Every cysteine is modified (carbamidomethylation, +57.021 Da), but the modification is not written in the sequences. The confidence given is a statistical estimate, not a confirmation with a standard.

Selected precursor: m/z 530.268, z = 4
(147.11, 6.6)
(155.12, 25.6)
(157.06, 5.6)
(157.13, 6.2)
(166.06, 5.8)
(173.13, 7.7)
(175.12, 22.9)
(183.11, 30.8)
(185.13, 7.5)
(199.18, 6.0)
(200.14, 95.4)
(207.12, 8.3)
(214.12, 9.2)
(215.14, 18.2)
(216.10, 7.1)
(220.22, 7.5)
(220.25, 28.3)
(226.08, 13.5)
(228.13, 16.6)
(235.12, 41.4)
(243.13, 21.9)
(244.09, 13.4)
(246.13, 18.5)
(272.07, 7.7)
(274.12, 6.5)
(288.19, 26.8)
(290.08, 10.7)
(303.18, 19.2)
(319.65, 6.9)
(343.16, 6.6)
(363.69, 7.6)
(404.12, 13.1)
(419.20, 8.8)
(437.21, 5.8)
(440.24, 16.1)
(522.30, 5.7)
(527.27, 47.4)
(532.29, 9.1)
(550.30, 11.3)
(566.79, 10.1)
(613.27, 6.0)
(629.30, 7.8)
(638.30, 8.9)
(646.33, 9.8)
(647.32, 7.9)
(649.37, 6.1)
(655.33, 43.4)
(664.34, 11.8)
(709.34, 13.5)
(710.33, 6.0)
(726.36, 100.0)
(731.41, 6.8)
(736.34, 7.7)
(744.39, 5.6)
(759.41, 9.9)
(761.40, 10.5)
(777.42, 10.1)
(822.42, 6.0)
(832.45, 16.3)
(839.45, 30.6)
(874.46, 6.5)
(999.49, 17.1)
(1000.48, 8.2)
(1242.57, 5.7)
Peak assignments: y6 (726.36), a2 (200.14), y4 (527.27), y5 (655.33), int(PH) (235.12), y7 (839.45), y1 (175.12), y2 (303.18), int(CI-CO) (246.13), int(TL) (215.14), y8 (999.49), b2 (228.13), y3 (440.24), int(NE-H2O) (226.08), y6-NH3 (709.34), int(NE) (244.09), int(NEC) (404.12), b6 (664.34), int(PHTTL) (550.30), int(EC) (290.08), b7 (777.42), b7-H2O (759.41), b6-H2O (646.33), int(VN) (214.12), y5-NH3 (638.30), int(PH-CO) (207.12), int(EC-H2O) (272.07), y6 2+ (363.69), int(IA) (185.13), int(QS) (216.10), y5-NH3 2+ (319.65), int(VNE) (343.16), int(CI) (274.12), int(IA-CO) (157.13), int(PHTTLV) (649.37), y7-NH3 (822.42), y10-NH3 2+ (613.27), int(PHTT) (437.21), y10 (1242.57)
Candidate: NLPHTTLVNECIAQSHQR
Conf.: very high
Runners-up: none found
Calculated mass: 2117.0436 Da
Backbone bonds with an ion: 12 of 17
Protein: Cell division control protein 53 (CDC53, Q12018)

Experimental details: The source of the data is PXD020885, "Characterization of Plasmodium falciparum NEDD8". The sample under study is from Saccharomyces cerevisiae. The sample: strain: BY4741; material: anti-HA immunoprecipitate of cell lysate; genotype: rub1 deletion expressing HA-tagged P. falciparum NEDD8; treatment: anti-HA immunoprecipitation; medium: YPD; extract: in-gel tryptic digest. Proteolysis was carried out with trypsin. Acquisition details: instrument Q Exactive HF, fragmentation HCD.